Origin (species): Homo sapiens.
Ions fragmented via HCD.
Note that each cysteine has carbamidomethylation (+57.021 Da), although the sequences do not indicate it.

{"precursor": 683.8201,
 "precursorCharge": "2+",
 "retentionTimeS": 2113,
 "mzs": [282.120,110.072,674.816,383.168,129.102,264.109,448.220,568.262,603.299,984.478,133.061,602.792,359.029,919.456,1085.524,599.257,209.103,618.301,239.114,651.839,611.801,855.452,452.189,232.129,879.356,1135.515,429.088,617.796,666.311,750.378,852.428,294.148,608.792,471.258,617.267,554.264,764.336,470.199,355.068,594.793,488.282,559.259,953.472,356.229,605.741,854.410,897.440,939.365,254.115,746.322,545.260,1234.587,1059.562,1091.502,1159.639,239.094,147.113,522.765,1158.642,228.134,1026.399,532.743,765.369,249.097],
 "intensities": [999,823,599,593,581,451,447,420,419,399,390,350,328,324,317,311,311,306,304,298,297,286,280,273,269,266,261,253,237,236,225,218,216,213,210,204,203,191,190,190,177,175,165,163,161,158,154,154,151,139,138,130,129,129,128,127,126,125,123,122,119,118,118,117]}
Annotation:
ion	m/z
imm. H	110.072
y(1)	133.061
internal GAV	228.134
y(2)	232.129
internal HT	239.114
b(3)-H2O	264.109
b(3)	282.120
internal KGAV	356.229
b(4)	383.168
internal FDKG	448.220
b(5)-H2O	452.189
b(5)	470.199
y(5)-NH3	471.258
y(5)	488.282
b(10)++	532.743
b(11)-H2O++	559.259
b(11)++	568.262
b(6)-H2O	599.257
y(11)-H2O++	602.792
y(11)-H2O++ iso1	603.299
b(12)-H2O++	608.792
y(11)++	611.801
b(6)	617.267
b(12)++	617.796
b(12)++ iso1	618.301
parent-H2O++	674.816
b(7)-H2O	746.322
y(7)	750.378
b(7)	764.336
b(8)	879.356
y(8)	897.440
y(9)	984.478
y(10)	1085.524
b(11)	1135.515
b(12)	1234.587
Proposed peptide: SGHTSFFDKGAVN
Probability correct: 99%
Modified residues: none
Chemical formula: C60H87N17O20
Monoisotopic mass: 1365.6313 Da
Protein: Nuclear distribution protein nudE-like 1 (NDEL1, Q9GZM8)
Residues: 306-318
Taxon: Homo sapiens
Neutral mass: 1365.626 Da